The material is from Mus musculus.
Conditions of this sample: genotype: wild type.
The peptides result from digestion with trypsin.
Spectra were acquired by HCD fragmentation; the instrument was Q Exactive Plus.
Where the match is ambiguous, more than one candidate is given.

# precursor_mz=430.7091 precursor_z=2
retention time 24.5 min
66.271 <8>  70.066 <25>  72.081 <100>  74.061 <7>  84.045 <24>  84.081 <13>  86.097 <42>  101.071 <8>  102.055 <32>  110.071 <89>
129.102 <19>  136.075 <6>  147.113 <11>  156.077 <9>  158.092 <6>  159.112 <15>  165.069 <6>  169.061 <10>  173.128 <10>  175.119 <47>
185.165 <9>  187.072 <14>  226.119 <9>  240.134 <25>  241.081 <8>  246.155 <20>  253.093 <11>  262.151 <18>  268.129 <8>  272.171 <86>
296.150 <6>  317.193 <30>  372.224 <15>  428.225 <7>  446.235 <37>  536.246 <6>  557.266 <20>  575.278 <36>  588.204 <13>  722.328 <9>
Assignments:
72.081 → immonium V
84.045 → immonium E-H2O
102.055 → a1
158.092 → y1-NH3
169.061 → b2-H2O
175.119 → y1
187.072 → b2
246.155 → y2
268.129 → b3-H2O
317.193 → y3
428.225 → y4-H2O
446.235 → y4
557.266 → y5-H2O
575.278 → y5
Candidate: EGVEEAAR 99%
Elemental formula: C34H57N11O15
Calculated monoisotopic mass: 859.4036 Da
Backbone bonds with an ion: 6 of 7
Protein: Mitochondrial import inner membrane translocase subunit TIM44 (Timm44, O35857)
Organism: Mus musculus